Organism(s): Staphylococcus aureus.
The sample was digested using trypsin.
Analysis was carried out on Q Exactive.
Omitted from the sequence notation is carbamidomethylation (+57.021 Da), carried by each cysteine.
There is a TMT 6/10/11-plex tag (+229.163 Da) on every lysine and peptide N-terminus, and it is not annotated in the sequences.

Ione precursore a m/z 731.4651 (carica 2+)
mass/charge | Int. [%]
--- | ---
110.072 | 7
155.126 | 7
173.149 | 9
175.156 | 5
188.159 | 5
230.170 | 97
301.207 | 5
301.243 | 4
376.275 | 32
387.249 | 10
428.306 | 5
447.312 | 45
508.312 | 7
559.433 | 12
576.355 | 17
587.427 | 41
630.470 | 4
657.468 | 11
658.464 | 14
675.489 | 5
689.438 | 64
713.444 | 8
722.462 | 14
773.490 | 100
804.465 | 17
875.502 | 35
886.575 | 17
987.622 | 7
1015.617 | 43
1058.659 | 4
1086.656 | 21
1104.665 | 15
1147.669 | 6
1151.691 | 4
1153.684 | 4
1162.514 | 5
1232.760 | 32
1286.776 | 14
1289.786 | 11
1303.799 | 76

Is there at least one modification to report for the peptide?
The answer is no.

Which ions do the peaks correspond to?
230.170: cleaved tag, 376.275: y1, 447.312: y2, 508.312: b5^2, 559.433: a1, 576.355: y3, 587.427: b1, 630.470: a2, 658.464: b2, 689.438: y4, 722.462: p-H2O^2, 773.490: b3, 804.465: y5, 875.502: y6, 886.575: b4, 987.622: a5, 1015.617: b5, 1058.659: a6, 1086.656: b6

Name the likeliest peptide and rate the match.
KADIEAK (0.99)

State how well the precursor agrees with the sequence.
The theoretical m/z is 731.4658, which gives an error of -1.0 ppm.

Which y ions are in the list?
y1, y2, y3, y4, y5 and y6.